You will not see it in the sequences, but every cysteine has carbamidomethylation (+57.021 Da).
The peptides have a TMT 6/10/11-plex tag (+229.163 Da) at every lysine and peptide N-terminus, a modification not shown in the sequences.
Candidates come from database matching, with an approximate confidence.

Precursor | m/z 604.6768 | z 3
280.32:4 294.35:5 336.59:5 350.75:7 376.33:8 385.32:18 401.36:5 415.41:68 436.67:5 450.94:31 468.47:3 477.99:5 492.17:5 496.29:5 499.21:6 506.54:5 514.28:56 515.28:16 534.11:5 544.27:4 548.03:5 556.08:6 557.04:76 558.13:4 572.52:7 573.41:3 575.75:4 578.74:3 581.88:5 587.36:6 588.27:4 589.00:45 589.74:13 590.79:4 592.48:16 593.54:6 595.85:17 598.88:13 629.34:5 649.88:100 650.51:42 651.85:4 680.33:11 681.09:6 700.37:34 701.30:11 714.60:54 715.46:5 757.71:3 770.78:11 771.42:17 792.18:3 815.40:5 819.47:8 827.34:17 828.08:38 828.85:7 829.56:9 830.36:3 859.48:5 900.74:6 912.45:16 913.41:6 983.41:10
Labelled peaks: 649.88: b(8) 2+, 557.04: b(6) 2+ or y(10) 2+, 415.41: b(3) 2+, 514.28: y(4), 714.60: b(9) 2+, 700.37: y(6), 450.94: b(4) 2+, 385.32: y(3), 771.42: b(10) 2+, 912.45: y(8), 515.28: y(4) iso1, 592.48: b(7) 2+, 598.88: precursor-H2O 3+, 701.30: y(6) iso1, 983.41: y(9), 829.56: b(3), 819.47: b(11) 2+, 900.74: b(4), 913.41: y(8) iso1, 587.36: b(1), 629.34: y(5), 815.40: y(7), 496.29: y(4)-H2O, 830.36: b(3) iso1
Putative IDs:
- KLEAPDADELPR	99%
Calculated monoisotopic mass: 1811.0195 Da
Intensity explained: 63%
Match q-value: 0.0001
Protein: Aconitate hydratase, mitochondrial (Aco2, Q9ER34)
Protein's organism: Rattus norvegicus
Residues whose order the peaks leave open: L2-E3

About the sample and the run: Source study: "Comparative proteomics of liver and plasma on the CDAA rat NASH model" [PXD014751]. The biological source of the sample is Rattus norvegicus. Sample details: strain: Han Wistar (RjHan:WI); time: 12 weeks on diet; diet: CDAA and CSAA animals mixed in one TMT plex. Digestion protease: trypsin. Spectra from Orbitrap Fusion Lumos, fragmentation method CID. Fragment m/z values are accurate only to about 0.5.